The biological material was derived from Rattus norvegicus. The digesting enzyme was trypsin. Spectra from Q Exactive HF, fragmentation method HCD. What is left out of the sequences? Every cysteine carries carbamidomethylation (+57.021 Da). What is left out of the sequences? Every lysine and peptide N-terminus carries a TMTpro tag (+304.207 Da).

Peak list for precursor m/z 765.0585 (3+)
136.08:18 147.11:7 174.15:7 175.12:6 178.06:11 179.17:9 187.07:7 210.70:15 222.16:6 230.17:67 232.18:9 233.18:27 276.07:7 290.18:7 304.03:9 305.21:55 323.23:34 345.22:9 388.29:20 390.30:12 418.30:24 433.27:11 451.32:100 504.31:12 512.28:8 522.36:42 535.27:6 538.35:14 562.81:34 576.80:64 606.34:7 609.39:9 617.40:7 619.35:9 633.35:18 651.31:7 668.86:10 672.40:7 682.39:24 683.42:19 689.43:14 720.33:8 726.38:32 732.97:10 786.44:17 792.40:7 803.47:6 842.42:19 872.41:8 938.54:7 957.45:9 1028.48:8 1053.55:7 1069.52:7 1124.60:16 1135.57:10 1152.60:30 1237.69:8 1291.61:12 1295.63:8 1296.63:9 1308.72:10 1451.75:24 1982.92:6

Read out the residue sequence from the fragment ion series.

From precursor m/z 765.0585 and charge 3+, the neutral mass comes to 2292.154 Da.

For the y series, read from the C-terminus and start from water plus a proton (19.018):
y1 451.32: +432.30 = K(+304.21)
y2 522.36: +71.04 = A
y3 682.39: +160.03 = C(+57.02)
y4 842.42: +160.03 = C(+57.02)
y5 957.45: +115.03 = D
y6 1028.48: +71.03 = A
Taking the last y ion from MH+ leaves 1264.68 = a stretch that the mass alone does not identify

The b ions, taken from the N-terminus, build up from a proton (1.007):
b1 418.30: +417.29 = L/I with the terminal +304.21
b3 689.43: +271.13 = a gap that may be D + R (this step gives no order)
b4 803.47: +114.04 = N
b 1152.60: +349.13 = a gap that may be W + Y (this step gives no order)
b 1451.75: +299.15 = a gap that may be L/I + W (this step gives no order)

Joining the ladders at b 1152.60 and y 1028.48: 113.09 = L/I

Result: L[271.13 Da]N[349.13 Da]LADCCAK, incomplete where a mass is shown. L stands for leucine or isoleucine, which have the same mass.

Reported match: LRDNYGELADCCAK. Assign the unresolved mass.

RD accounts for the 271.13 gap (calc. 271.128).
YGE accounts for the 349.13 gap (calc. 349.127).
Peptide mass: 2292.149 Da (calculated).

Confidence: 99%
Peaks accounted for: 451.32 [y1] | 576.80 [b7^2] | 305.21 [tag ion] | 522.36 [y2] | 726.38 [b10^2] | 1152.60 [b7] | 418.30 [b1] | 682.39 [y3] | 1451.75 [b10] | 842.42 [y4] | 633.35 [b8^2] | 136.08 [Y immonium] | 786.44 [b4-NH3] | 1124.60 [a7] | 689.43 [b3] | 390.30 [a1] | 1135.57 [b7-NH3] | 668.86 [b9^2] | 345.22 [b3^2] | 957.45 [y5] | 1028.48 [y6] | 512.28 [b6^2] | 672.40 [b3-NH3] | 187.07 [internal GE] | 276.07 [internal DC] | 803.47 [b4]